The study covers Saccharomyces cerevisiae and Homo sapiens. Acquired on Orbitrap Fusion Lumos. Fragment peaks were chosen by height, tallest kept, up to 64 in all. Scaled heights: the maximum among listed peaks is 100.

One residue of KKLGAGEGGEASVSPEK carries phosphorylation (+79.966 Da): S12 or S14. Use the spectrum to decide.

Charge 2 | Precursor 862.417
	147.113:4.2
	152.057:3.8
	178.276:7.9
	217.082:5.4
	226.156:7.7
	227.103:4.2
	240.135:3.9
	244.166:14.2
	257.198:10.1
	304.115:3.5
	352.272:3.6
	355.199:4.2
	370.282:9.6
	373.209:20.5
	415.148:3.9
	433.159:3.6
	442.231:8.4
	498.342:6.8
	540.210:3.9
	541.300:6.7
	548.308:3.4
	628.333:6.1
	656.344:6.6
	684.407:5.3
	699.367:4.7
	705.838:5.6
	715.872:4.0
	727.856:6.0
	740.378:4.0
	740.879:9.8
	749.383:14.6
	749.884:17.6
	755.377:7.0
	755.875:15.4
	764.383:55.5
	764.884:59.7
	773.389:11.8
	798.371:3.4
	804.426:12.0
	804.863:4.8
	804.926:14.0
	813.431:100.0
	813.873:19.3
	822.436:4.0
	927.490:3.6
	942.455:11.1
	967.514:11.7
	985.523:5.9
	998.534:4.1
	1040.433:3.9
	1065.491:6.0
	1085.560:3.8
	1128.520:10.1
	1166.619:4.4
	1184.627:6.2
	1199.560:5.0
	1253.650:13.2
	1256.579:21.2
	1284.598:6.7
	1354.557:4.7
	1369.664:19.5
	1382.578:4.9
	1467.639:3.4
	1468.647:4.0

The assignment to S14 agrees with y4 at 540.210, b12 at 1085.560 and b13 at 1184.627, while the assignment to S12 does not. KKLGAGEGGEASVS[+79.9663]PEK, with S14 as the site.

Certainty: high
Ion assignments:
- parent-H3PO4++, 813.431
- y14-H3PO4, 1256.579
- y3, 373.209
- y15-H3PO4, 1369.664
- y16-H3PO4++ iso1, 749.884
- y16-H3PO4++, 749.383
- b14-H3PO4, 1253.650
- y10-H3PO4, 942.455
- b2, 257.198
- y12-H3PO4, 1128.520
- b3, 370.282
- y4-H3PO4, 442.231
- b5, 498.342
- y5-H3PO4, 541.300
- b13, 1184.627
- y6-H3PO4, 628.333
- b7, 684.407
- y13-H3PO4, 1199.560
- y14, 1354.557
- y7-H3PO4, 699.367
- b13-H2O, 1166.619
- y3-H2O, 355.199
- int PE, 227.103
- y1, 147.113
- b11, 998.534
- y15 iso1, 1468.647
- b16-H3PO4++, 740.378
- y4, 540.210
- y10, 1040.433
- b12, 1085.560
- b3-H2O, 352.272
- b10, 927.490
- y15, 1467.639
- y16++, 798.371